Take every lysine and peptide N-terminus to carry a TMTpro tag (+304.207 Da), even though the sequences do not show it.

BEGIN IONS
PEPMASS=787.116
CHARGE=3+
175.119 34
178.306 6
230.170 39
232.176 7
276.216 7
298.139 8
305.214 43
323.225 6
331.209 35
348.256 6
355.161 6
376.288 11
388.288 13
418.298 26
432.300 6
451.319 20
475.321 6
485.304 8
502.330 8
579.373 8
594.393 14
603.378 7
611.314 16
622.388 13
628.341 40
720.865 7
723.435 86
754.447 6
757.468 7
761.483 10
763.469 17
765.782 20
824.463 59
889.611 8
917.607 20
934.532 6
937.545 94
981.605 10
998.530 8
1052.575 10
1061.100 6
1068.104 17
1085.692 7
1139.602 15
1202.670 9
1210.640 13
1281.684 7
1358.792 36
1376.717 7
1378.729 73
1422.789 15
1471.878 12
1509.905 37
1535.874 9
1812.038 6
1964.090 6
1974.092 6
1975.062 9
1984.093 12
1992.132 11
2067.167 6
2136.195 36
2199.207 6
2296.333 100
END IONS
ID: PM[Oxidation]KPAASDLPVPAEGVR
Assignment confidence: 75%
Other candidates: P[Oxidation]MKPAASDLPVPAEGVR (confidence 20%)
Protein: Caldesmon 1 (Cald1, E9QA15) | Taxon: Mus musculus
Fragment assignments (top candidate):
175.119 y1
298.139 PAE internal
305.214 whole tag
331.209 y3
355.161 PAEG internal
485.304 b2-CH4SO
611.314 y6-NH3
628.341 y6
765.782 precursor-CH4SO+++
824.463 y8
917.607 b3-CH4SO
937.545 y9
981.605 b3
1052.575 y10
1085.692 b5-CH4SO
1139.602 y11
1210.640 y12
1281.684 y13
1358.792 b8-CH4SO
1378.729 y14
1422.789 b8
1471.878 b9-CH4SO
1535.874 b9

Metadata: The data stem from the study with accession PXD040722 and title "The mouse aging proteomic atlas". The biological source of the sample is Mus musculus. Conditions of this sample: strain: C57BL/6J; genotype: wild type; mixed in run: ages 6, 15, 24 and 30 months. Proteins were subjected to digestion with trypsin. Measured on Orbitrap Fusion Lumos.